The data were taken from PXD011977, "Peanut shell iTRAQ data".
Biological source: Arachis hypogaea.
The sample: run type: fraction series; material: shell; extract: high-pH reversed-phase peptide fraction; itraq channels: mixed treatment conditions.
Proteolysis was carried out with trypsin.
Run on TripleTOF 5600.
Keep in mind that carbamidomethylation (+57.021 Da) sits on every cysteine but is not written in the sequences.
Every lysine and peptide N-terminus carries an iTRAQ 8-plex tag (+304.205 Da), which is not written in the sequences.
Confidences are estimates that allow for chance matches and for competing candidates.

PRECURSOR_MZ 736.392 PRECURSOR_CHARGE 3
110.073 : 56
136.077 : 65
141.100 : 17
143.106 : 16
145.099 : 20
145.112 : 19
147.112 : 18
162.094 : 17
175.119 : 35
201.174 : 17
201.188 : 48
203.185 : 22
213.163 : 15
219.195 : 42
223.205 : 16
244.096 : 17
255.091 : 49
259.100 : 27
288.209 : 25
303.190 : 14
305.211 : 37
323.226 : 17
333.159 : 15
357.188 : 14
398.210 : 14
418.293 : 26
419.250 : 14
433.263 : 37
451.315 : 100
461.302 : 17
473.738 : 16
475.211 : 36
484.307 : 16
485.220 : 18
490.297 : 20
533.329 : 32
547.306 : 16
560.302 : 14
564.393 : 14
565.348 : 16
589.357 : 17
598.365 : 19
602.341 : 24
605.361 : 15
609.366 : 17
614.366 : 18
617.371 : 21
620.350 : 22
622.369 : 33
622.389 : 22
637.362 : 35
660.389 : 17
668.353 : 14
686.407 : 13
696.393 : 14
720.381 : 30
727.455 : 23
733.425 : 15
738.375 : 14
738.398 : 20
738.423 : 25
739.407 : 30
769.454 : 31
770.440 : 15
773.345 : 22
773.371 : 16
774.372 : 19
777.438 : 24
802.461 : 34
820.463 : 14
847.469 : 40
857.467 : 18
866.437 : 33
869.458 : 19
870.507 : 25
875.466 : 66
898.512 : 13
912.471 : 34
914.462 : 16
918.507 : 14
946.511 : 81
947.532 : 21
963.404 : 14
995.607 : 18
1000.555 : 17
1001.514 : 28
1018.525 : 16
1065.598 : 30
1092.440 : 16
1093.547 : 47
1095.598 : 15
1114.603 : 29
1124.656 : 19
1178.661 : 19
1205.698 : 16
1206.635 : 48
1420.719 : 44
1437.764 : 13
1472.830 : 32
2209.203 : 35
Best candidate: QGFTHAFLMTFNGK
Reliability: 85%
Not ruled out: QGFTHAFLMTFGNK (5%)
PTMs: only the fixed ones; Explained intensity: 31%; Neutral mass: 2206.154 Da
Marked peaks, assuming the first: 451.315 = y1, 946.511 = b6, 875.466 = b5, 110.073 = immonium H, 1206.635 = b8, 1420.719 = b10-H2O, 847.469 = a5, 433.263 = b1, 305.211 = tag ion, 637.362 = b3, 769.454 = y4, 1114.603 = y7, 870.507 = y5, 622.389 = y3, 490.297 = b2, 738.398 = b4, 1178.661 = a8, 857.467 = b5-H2O, 609.366 = a3, 605.361 = y3-NH3, 918.507 = a6